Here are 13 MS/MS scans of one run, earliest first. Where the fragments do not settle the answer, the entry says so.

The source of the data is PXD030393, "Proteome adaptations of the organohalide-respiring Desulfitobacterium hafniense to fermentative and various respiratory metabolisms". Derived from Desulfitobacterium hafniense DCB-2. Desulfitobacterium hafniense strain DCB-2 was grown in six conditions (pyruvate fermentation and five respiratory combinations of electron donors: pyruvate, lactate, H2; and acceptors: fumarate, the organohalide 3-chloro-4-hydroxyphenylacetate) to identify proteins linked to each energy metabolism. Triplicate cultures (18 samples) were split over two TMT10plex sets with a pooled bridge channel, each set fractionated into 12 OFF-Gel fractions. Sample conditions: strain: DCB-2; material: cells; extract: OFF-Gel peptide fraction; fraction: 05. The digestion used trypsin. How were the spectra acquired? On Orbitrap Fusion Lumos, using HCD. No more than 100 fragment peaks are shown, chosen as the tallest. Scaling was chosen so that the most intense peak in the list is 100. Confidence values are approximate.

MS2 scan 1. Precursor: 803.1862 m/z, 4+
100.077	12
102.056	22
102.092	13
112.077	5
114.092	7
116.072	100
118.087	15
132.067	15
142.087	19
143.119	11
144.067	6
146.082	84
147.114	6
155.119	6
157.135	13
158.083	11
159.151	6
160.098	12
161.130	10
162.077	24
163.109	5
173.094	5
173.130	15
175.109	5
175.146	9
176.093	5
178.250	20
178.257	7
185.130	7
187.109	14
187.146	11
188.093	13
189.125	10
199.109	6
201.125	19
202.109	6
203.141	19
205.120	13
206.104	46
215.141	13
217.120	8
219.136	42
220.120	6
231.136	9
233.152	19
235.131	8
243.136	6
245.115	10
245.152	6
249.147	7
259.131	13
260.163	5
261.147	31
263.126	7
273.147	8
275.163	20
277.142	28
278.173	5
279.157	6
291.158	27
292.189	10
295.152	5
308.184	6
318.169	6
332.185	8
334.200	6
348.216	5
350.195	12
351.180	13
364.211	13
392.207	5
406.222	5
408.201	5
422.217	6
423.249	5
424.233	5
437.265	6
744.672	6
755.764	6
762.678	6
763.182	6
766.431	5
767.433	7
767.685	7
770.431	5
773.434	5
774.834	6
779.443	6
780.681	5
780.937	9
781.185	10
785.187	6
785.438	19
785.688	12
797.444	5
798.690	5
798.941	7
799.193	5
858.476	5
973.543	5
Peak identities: no assignments
Peptide call: unknown

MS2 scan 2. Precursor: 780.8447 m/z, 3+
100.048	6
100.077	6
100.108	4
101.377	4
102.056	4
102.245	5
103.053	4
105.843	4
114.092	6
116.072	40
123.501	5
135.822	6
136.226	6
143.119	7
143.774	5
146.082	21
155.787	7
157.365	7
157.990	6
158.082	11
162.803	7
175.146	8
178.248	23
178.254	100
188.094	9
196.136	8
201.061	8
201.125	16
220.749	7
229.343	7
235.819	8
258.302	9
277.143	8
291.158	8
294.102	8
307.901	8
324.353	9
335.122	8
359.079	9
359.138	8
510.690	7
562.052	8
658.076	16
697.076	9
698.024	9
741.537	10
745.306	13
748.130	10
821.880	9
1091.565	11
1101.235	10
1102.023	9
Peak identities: no assignments
Peptide call: unassigned

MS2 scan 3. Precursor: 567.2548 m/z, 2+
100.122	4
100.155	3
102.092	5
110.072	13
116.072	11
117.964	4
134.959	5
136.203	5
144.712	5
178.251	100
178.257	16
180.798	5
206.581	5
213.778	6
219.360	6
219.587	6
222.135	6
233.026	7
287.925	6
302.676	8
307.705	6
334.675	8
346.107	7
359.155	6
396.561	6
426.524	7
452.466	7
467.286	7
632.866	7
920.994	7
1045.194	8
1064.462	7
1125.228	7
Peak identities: no assignments
Peptide call: none found

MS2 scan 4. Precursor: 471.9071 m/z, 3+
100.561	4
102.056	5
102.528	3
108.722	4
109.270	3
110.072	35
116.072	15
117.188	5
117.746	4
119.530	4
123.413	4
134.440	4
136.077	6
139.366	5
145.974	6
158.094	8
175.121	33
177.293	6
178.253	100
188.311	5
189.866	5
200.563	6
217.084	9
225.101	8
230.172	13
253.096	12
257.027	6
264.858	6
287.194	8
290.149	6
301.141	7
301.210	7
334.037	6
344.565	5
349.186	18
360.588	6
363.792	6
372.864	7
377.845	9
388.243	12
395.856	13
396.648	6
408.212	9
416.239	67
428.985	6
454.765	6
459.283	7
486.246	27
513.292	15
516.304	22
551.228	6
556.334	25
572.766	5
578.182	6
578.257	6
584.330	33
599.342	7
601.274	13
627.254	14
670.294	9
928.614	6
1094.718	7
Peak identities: no assignments
Peptide call: not identified

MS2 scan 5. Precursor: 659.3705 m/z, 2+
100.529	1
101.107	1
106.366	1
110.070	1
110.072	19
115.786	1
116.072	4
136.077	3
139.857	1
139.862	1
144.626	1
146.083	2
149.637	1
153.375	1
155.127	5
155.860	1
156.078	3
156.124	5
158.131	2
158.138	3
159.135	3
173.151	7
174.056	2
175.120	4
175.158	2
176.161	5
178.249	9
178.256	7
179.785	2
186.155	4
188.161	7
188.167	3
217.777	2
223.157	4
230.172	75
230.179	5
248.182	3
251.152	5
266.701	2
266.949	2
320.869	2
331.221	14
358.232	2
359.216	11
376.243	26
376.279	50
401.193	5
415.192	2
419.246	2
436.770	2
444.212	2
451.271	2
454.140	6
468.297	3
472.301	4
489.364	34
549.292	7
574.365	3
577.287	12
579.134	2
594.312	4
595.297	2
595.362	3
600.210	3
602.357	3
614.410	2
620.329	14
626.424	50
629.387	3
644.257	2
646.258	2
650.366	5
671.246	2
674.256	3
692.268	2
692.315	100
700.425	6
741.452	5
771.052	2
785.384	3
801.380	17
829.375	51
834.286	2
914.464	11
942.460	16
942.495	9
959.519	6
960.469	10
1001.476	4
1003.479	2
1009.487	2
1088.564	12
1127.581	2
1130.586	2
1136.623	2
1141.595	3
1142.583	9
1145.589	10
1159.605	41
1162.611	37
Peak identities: no assignments
Peptide call: no reliable match

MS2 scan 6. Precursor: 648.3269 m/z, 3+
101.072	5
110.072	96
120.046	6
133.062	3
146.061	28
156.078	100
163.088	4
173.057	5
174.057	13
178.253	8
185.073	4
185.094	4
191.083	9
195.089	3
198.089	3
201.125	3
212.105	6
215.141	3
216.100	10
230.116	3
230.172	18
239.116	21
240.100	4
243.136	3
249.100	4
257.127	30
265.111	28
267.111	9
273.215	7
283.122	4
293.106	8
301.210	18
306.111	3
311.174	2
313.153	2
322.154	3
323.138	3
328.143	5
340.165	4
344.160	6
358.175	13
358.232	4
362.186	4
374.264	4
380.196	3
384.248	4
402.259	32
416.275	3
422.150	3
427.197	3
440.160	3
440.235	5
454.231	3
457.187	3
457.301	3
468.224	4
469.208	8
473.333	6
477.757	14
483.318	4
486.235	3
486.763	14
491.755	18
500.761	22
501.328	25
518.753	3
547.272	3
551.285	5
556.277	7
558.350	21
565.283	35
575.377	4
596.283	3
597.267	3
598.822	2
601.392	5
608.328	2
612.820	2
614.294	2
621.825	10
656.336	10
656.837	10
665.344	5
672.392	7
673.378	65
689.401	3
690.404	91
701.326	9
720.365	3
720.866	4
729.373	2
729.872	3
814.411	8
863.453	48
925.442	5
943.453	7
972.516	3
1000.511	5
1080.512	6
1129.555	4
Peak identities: no assignments
Peptide call: no confident match

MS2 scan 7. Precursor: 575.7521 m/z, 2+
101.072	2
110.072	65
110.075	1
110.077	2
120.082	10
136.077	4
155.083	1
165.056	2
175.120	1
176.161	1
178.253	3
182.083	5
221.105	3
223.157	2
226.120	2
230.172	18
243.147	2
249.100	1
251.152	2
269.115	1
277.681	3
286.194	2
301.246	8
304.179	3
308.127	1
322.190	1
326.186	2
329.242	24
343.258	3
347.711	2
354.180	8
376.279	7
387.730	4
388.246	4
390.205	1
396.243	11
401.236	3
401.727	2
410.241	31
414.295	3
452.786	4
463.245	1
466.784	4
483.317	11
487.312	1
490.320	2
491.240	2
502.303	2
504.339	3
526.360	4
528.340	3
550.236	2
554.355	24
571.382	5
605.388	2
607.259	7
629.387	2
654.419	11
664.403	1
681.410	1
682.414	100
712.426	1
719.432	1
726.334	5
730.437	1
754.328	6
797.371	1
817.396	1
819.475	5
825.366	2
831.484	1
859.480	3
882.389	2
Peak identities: no assignments
Peptide call: no peptide assigned

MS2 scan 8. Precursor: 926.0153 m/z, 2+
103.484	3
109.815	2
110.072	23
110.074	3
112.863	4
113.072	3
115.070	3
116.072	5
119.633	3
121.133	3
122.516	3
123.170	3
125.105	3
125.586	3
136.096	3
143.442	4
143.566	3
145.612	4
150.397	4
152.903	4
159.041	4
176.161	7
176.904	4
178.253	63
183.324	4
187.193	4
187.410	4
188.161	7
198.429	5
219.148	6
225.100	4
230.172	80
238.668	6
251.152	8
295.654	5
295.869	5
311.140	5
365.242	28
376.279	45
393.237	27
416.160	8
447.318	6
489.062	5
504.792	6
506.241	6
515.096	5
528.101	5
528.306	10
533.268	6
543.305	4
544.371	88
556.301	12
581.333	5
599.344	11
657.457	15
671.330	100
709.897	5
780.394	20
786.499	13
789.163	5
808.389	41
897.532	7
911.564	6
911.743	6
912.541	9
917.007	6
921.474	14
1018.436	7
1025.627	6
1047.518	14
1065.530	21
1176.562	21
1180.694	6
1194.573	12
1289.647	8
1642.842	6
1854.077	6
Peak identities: no assignments
Peptide call: unassigned

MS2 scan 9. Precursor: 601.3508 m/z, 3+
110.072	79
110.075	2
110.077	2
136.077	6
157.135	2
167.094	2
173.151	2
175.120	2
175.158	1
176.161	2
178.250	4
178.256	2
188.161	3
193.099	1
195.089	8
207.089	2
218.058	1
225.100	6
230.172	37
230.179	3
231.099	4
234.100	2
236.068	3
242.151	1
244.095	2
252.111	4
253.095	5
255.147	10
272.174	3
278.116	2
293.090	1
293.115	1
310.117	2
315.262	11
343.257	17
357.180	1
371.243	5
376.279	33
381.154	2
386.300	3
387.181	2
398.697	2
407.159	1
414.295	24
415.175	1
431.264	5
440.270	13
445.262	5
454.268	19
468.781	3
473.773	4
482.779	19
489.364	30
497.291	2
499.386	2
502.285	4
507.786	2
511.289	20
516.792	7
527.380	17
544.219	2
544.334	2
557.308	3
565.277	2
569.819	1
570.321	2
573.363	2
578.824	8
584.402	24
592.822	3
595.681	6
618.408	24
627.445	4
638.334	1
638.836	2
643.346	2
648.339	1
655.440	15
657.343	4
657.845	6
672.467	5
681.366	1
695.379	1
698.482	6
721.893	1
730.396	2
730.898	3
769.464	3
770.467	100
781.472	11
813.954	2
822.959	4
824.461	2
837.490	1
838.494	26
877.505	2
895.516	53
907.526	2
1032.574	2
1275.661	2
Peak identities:
376.279: y1 +K[+229.1629]
489.364: y2 +L
618.408: y3 +E
781.472: y4 +Y
838.494: y5 +G
895.516: y6 +G
1032.574: y7 +H
516.792: y7^2+
1275.661: y10 +GAD
638.334: y10^2+
730.396: y12^2+ +AL
343.257: b1 +[+229.1629]-I
414.295: b2 +A
527.380: b3 +L
584.402: b4 +G
655.440: b5 +A
770.467: b6 +D
907.526: b7 +H
454.268: b7^2+
482.779: b8^2+ +G
511.289: b9^2+ +G
592.822: b10^2+ +Y
657.343: b11^2+ +E
877.505: y6-H2O
507.786: y7-H2O^2+
445.262: b7-H2O^2+
473.773: b8-H2O^2+
502.285: b9-H2O^2+
648.339: b11-H2O^2+
315.262: a1
386.300: a2
499.386: a3
627.445: a5
167.094: internal HG-CO
195.089: internal HG
225.100: internal DH-CO
242.151: internal ALG
244.095: internal GAD
252.111: internal HGG
253.095: internal DH
278.116: internal GGY
293.115: internal YE
310.117: internal DHG
357.180: internal LGAD
381.154: internal GADH
407.159: internal GGYE
415.175: internal HGGY
110.072: imm H
136.077: imm Y
230.172: cleaved tag
638.836: y10^2+ iso1
657.845: b11^2+ iso1
730.898: y12^2+ iso1
Peptide call: [+229.1629]-IALGADHGGYELK[+229.1629]
Match confidence: near certain
Monoisotopic mass: 1801.0140 Da; Bonds covered: 12 of 12; Source protein: Sugar-phosphate isomerase, RpiB/LacA/LacB family (Dhaf_4828, B8FZ71)

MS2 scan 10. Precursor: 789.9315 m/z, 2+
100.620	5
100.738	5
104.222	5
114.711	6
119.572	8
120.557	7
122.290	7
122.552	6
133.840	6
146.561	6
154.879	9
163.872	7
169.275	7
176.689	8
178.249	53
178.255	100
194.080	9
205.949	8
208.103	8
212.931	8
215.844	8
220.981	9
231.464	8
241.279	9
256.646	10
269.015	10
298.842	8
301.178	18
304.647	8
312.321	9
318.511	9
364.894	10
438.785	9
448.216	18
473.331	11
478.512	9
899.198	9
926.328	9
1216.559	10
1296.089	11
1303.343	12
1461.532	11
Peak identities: no assignments
Peptide call: no confident match

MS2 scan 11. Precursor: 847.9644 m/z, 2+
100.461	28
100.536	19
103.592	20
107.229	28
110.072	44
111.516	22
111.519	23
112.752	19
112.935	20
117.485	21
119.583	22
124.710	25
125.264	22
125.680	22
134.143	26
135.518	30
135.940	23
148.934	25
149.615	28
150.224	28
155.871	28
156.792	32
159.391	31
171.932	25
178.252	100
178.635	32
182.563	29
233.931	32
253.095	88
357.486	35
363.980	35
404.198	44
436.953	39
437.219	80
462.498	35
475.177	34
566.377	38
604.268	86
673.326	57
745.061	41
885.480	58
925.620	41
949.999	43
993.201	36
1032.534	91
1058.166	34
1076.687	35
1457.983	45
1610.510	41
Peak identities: no assignments
Peptide call: no reliable match

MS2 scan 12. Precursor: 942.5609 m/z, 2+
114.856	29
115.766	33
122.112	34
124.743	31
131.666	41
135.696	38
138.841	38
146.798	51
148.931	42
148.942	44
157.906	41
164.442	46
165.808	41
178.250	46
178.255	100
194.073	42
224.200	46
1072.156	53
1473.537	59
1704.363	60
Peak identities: no assignments
Peptide call: not identified

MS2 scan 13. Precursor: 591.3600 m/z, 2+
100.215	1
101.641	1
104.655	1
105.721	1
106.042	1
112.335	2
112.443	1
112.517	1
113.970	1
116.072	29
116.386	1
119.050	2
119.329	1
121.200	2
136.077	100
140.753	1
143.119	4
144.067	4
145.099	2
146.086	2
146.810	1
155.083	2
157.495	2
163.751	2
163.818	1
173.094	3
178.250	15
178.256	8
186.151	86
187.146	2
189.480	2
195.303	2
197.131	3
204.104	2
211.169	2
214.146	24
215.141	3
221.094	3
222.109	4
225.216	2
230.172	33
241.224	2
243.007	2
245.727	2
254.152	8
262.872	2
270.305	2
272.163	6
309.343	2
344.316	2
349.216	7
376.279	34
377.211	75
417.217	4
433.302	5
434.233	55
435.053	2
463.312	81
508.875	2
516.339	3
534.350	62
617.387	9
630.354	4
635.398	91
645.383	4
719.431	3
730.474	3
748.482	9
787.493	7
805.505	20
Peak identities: no assignments
Peptide call: unknown